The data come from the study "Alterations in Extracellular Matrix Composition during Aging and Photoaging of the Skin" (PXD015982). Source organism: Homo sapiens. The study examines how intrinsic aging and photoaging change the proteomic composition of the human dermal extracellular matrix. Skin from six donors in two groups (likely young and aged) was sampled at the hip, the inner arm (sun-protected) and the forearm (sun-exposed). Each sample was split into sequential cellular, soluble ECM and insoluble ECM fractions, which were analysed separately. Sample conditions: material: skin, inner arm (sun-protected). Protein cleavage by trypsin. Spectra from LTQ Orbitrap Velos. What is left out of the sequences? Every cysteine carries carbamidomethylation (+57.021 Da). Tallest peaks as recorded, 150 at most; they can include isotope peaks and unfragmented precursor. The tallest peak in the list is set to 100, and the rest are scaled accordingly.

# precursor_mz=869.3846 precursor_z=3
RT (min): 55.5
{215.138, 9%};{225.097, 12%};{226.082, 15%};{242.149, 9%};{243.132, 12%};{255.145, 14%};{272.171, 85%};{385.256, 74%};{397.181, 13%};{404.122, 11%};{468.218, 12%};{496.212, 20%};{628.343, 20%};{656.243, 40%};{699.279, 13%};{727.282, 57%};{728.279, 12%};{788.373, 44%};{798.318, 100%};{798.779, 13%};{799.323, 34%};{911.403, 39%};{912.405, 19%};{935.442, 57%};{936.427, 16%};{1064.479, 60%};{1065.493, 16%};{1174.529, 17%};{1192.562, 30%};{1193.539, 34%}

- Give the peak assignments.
  y2 at 272.171; y3 at 385.256; y5 at 628.343; y6 at 788.373; y7 at 935.442; y7²⁺ at 468.218; y8 at 1064.479; b5 at 496.212; b6 at 656.243; b7 at 727.282; b8 at 798.318; b9 at 911.403; y2-NH3 at 255.145; y9-H2O at 1174.529; LQ internal at 242.149; CQD internal at 404.122; b7 isotope at 728.279; b8 isotope at 799.323; b9 isotope at 912.405

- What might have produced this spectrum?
    ASEHACAALQNNFQEFCQDLPR 0.99

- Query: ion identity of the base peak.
  m/z 798.318 = b8; the first 8 residues (ASEHACAA), charge 1+.

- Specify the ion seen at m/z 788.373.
  m/z 788.373 represents y6, namely the last 6 residues (CQDLPR), charge 1+.

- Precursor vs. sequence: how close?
  The error is -4.5 ppm, given a calculated m/z of 869.3885.